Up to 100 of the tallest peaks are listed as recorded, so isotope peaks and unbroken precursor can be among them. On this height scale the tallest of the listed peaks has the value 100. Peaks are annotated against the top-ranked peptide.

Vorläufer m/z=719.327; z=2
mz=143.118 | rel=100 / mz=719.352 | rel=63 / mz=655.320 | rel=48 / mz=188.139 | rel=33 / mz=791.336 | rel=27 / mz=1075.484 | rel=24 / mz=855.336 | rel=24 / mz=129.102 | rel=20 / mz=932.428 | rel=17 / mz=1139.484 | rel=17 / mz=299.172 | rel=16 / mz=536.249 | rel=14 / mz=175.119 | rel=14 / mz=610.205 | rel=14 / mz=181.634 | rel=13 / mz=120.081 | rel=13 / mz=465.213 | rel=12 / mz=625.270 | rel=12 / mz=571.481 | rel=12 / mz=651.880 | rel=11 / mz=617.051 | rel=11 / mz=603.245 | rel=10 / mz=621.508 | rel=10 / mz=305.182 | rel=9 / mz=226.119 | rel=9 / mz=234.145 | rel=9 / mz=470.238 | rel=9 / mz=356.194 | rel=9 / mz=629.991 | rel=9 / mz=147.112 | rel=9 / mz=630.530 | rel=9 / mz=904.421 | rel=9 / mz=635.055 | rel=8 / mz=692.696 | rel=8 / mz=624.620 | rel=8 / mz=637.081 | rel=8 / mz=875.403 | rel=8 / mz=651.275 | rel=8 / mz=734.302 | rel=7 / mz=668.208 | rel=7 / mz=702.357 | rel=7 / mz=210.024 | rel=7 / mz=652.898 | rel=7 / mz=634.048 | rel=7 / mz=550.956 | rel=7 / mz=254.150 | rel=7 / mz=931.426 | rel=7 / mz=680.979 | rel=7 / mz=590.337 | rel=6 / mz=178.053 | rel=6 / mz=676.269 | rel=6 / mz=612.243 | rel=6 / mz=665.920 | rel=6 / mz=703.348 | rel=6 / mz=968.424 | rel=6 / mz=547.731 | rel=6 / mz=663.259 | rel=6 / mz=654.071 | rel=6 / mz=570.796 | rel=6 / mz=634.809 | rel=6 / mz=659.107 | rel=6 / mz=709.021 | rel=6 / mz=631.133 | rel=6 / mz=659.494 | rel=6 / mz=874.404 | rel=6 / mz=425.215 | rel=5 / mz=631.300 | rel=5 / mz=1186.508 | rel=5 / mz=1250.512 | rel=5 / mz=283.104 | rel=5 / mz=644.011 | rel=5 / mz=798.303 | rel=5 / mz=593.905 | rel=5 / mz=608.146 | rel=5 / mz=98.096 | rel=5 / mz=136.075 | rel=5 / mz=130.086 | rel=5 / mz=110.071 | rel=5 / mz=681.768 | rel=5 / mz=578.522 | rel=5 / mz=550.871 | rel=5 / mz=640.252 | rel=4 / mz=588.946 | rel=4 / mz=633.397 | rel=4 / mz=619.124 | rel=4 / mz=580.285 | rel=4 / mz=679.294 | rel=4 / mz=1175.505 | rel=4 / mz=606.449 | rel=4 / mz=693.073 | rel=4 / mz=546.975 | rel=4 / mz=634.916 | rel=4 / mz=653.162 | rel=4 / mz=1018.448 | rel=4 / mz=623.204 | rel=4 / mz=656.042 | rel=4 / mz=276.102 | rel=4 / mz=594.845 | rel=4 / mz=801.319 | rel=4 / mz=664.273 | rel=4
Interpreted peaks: 147.112 -> y1 | 234.145 -> y2 | 305.182 -> y3 | 465.213 -> y4 | 536.249 -> y5 | 651.275 -> y6 | 798.303 -> y7 | 855.336 -> y8 | 968.424 -> y9 | 1139.484 -> y11 | 299.172 -> b2 | 356.194 -> b3 | 470.238 -> b4 | 129.102 -> y1-18 | 130.086 -> y1-17 | 791.336 -> y8-64 | 904.421 -> y9-64 | 1075.484 -> y11-64 | 1250.512 -> y12-17 | 625.270 -> y12-18(2+) | 1186.508 -> b11-18 | 143.118 -> a1
Suggested sequence: [Carbamidomethyl]-LQGNIGM[Oxidation]DAC[Carbamidomethyl]ASK (prob. 0.75)
Measured neutral mass: 1436.639 Da

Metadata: Sample from Mus musculus. The sample: material: keratinocytes; genotype: Cre-inducible TurboID-MAP3K1 transgenic. Proteins were proteolysed with trypsin. Fragment spectra were generated by HCD and measured on Orbitrap Eclipse.